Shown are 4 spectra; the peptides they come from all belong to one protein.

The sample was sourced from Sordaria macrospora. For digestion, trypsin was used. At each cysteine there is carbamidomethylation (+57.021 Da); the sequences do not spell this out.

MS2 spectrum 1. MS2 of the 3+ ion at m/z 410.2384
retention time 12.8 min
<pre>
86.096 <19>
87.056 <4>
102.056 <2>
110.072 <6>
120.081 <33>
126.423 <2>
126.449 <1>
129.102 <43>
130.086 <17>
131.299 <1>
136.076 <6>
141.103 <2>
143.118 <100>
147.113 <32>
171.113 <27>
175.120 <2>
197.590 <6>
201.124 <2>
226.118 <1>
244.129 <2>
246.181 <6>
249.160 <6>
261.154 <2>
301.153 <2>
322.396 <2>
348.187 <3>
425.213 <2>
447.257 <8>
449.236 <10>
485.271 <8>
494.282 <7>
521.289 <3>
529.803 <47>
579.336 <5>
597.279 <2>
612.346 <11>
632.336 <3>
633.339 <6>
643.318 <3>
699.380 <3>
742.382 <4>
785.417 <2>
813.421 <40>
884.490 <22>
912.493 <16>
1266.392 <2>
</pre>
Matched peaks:
m/z 86.10: Imm-L/I
m/z 87.06: Imm-N
m/z 129.10: y1-H2O+
m/z 130.09: y1-NH3+
m/z 143.12: a2+
m/z 147.11: y1+
m/z 171.11: b2+
m/z 246.18: y2+
m/z 301.15: y6-H2O++
m/z 447.26: y4+
m/z 494.28: y9++
m/z 521.29: y10-NH3++
m/z 529.80: y10++
m/z 579.34: y11++
Leading candidate: AVAVLRGDSNVK (confident, 99%)

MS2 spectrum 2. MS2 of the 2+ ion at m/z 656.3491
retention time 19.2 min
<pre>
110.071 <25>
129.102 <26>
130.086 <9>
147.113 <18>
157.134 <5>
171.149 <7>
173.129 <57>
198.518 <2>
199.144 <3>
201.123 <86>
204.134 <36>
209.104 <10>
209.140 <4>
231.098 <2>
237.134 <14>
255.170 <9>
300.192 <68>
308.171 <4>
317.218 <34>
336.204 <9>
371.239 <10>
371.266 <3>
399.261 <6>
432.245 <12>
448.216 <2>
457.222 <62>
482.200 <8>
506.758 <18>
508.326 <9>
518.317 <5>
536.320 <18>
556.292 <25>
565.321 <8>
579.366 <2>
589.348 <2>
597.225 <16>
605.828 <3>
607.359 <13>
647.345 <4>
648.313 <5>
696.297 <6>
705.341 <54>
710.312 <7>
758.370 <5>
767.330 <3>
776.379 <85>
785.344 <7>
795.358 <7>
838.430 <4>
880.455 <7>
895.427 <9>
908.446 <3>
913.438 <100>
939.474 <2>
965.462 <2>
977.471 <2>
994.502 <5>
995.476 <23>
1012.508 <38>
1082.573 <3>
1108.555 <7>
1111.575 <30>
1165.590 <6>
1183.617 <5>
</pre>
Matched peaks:
m/z 110.07: Imm-H
m/z 129.10: y1-H2O+
m/z 130.09: y1-NH3+
m/z 147.11: y1+
m/z 171.15: int VV-CO
m/z 173.13: a2+
m/z 199.14: int VV
m/z 201.12: b2+
m/z 204.13: y2+
m/z 209.10: int HA
m/z 209.14: int VH-CO
m/z 237.13: int VH
m/z 300.19: b3+
m/z 308.17: int VHA
m/z 317.22: y3+
m/z 336.20: int VVH
m/z 371.27: a4+
m/z 399.26: b4+
m/z 432.25: y4+
m/z 448.22: y9-H2O++
m/z 457.22: y9++
m/z 506.76: y10++
m/z 508.33: a5+
m/z 536.32: b5+
m/z 556.29: y11++
m/z 579.37: a6+
m/z 589.35: b6-H2O+
m/z 605.83: y12++
m/z 607.36: b6+
m/z 647.35: p-H2O++
m/z 705.34: y7+
m/z 758.37: y8-H2O+
m/z 776.38: y8+
m/z 880.46: b9+
m/z 895.43: y9-H2O+
m/z 913.44: y9+
m/z 977.47: b10-H2O+
m/z 994.50: y10-H2O+
m/z 995.48: b10+
m/z 1012.51: y10+
m/z 1108.56: b11+
m/z 1111.58: y11+
m/z 1165.59: b12+
Leading candidate: TVVVHAGTDDLGK (confident, 99%)

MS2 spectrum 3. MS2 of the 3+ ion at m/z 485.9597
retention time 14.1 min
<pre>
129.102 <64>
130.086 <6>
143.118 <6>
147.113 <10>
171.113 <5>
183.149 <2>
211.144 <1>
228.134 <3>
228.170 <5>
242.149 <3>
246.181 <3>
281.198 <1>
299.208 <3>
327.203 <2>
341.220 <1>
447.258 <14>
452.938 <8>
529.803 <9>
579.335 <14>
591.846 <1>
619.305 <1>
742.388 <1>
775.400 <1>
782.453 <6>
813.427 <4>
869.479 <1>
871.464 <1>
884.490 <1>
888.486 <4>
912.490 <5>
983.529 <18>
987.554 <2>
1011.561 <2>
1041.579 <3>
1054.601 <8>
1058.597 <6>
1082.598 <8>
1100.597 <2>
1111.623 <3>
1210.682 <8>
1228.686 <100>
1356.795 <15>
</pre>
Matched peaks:
m/z 129.10: y1-H2O+
m/z 130.09: y1-NH3+
m/z 143.12: int AV-CO
m/z 147.11: y1+
m/z 171.11: int AV
m/z 211.14: b2-NH3+
m/z 228.17: b2+
m/z 242.15: int AVA
m/z 246.18: y2+
m/z 281.20: b3-H2O+
m/z 299.21: b3+
m/z 341.22: int AVAV
m/z 447.26: y4+
m/z 452.94: y13+++
m/z 529.80: y10++
m/z 579.34: y11++
m/z 619.31: y6+
m/z 775.40: y7+
m/z 871.46: y8-NH3+
m/z 888.49: y8+
m/z 987.55: y9+
m/z 1041.58: y10-NH3+
m/z 1058.60: y10+
m/z 1210.68: b12+
m/z 1228.69: y12+
m/z 1356.80: y13+
Leading candidate: VKAVAVLRGDSNVK (confident, 99%)

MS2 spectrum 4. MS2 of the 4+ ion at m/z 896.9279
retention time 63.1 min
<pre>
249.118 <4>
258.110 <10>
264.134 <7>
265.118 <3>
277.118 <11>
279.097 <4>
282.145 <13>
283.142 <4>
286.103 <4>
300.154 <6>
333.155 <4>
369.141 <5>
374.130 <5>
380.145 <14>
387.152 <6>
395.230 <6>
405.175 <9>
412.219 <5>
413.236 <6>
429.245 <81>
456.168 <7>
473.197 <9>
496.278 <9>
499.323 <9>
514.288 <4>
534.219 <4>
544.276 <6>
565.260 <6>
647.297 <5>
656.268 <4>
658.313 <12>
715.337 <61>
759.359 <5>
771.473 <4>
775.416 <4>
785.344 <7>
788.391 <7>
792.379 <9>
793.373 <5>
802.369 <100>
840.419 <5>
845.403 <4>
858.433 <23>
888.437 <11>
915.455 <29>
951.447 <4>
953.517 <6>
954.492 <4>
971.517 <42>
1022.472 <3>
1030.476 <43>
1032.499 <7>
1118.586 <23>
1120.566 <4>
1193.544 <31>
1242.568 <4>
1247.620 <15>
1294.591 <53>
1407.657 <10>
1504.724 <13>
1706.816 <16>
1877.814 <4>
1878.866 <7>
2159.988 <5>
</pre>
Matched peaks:
m/z 258.11: int EQ
m/z 265.12: int TY
m/z 277.12: int FE
m/z 279.10: int YD
m/z 282.15: int PTT-H2O
m/z 283.14: int PNA
m/z 300.15: int PTT
m/z 369.14: int EQE-H2O
m/z 374.13: b4+
m/z 380.15: int TYD
m/z 387.15: int EQE
m/z 405.18: int FEQ
m/z 412.22: y4-NH3+
m/z 413.24: int PTTI
m/z 429.25: y4+
m/z 456.17: b5-NH3+
m/z 473.20: b5+
m/z 514.29: int PTTIT
m/z 534.22: int FEQE
m/z 544.28: y5+
m/z 658.31: b7+
m/z 715.34: y7+
m/z 759.36: b8+
m/z 785.34: y8-NH3+
m/z 802.37: y8+
m/z 840.42: b9-H2O+
m/z 845.40: y16-NH3++
m/z 858.43: b9+
m/z 915.46: y9+
m/z 953.52: b10-H2O+
m/z 954.49: b10-NH3+
m/z 971.52: b10+
m/z 1030.48: y10+
m/z 1118.59: b11+
m/z 1193.54: y11+
m/z 1247.62: b12+
m/z 1294.59: y12+
m/z 1407.66: y13+
m/z 1504.72: b14+
m/z 1706.82: y16+
m/z 1878.87: b18+
m/z 2159.99: b21-H2O+
Leading candidate: GDSNVKGTVIFEQESESAPTTITYDISGNDPNAK (confident, 99%)

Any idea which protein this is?
Superoxide dismutase [Cu-Zn] (SMACR_05035, A0A8S9A5J0).

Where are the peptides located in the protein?
VKAVAVLRGDSNVK (2-15), AVAVLRGDSNVK (4-15), GDSNVKGTVIFEQESESAPTTITYDISGNDPNAK (10-43), TVVVHAGTDDLGK (117-129).

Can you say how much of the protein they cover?
Together they cover 55 out of 154 residues (36%).